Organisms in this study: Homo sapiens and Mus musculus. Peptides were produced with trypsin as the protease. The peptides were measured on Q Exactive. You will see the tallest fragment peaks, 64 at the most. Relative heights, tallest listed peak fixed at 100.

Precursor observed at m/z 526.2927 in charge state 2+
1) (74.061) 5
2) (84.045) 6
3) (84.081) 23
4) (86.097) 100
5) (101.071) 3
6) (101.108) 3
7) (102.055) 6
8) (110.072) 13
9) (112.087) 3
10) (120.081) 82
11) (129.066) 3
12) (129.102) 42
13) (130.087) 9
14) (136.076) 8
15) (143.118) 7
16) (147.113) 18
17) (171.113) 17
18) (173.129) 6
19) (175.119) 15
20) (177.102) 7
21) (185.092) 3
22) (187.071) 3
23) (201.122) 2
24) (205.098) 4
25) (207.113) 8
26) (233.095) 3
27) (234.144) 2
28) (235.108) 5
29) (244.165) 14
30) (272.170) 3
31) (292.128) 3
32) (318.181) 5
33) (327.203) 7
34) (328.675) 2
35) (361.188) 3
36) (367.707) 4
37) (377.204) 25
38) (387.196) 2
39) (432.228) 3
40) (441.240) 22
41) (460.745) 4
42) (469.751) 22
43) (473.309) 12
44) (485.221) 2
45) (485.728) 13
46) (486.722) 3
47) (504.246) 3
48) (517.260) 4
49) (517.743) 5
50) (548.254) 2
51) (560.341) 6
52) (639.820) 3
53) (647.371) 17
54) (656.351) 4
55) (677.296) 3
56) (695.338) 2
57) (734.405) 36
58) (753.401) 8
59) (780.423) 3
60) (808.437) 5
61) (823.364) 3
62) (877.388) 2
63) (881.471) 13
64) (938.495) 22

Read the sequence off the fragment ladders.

A neutral mass of 1050.571 Da follows from the precursor at m/z 526.2927 with charge 2+.

y series, read from the C-terminus, starting from water plus a proton (19.018):
y1 147.113: +128.095 = K
y? 473.309: +326.196 = a stretch that the mass alone does not identify
y? 560.341: +87.032 = S
y? 647.371: +87.030 = S
y? 734.405: +87.034 = S
y? 881.471: +147.066 = F
y? 938.495: +57.024 = G
Gap between the last y ion and the whole peptide (MH+): 113.08 = L/I

b ions: N-terminus first, starting mass one proton (1.007):
b2 171.113: +170.106 = tentatively A + V, or G + L/I, order unknown
b3 318.181: +147.068 = F

What the steps support is LGFSSS[326.196 Da]K; they leave the rest open. Any L could be I.

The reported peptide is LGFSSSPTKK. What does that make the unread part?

326.196: PTK, 326.195 by calculation
Whole peptide: calculated 1050.571 Da, measured 1050.571.

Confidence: 0.99
Peak labels:
  147.11 y(1)
  473.31 y(4)
  560.34 y(5)
  647.37 y(6)
  734.41 y(7)
  367.71 y(7)²⁺
  881.47 y(8)
  441.24 y(8)²⁺
  938.50 y(9)
  469.75 y(9)²⁺
  171.11 b(2)
  318.18 b(3)
  129.10 y(1)-H2O
  130.09 y(1)-NH3
  460.75 y(9)-H2O²⁺
  143.12 a(2)
  177.10 internal GF-CO
  185.09 internal SP
  205.10 internal GF
  207.11 internal FS-CO
  235.11 internal FS
  292.13 internal GFS
  327.20 internal PTK
  74.06 imm T
  84.08 imm K-NH3
  86.10 imm L/I
  101.11 imm K
  120.08 imm F